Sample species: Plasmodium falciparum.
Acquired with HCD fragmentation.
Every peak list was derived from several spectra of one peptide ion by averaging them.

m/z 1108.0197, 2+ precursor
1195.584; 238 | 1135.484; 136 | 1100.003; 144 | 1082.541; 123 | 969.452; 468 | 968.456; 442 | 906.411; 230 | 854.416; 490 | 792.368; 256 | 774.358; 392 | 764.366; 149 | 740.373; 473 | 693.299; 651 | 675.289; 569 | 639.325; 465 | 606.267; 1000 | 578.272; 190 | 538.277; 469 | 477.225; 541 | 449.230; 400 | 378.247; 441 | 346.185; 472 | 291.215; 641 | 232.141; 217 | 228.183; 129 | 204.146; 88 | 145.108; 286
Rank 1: (+144.10)-SNMESVNNNINNTTC(+57.02)SK(+144.10) (almost certain)
Bond coverage: 15 of 16
Fragment ions: {"606.267": "b4", "693.299": "b5", "291.215": "y1", "675.289": "b5-18", "477.225": "b3", "854.416": "y6", "740.373": "y5", "346.185": "b2", "538.277": "y3", "969.452": "y7 isotope", "639.325": "y4", "968.456": "y7", "378.247": "y2", "449.230": "a3", "774.358": "b6-18", "145.108": "tag ion", "792.368": "b6", "1195.584": "y9", "906.411": "b7", "232.141": "b1", "578.272": "a4", "764.366": "a6", "204.146": "a1"}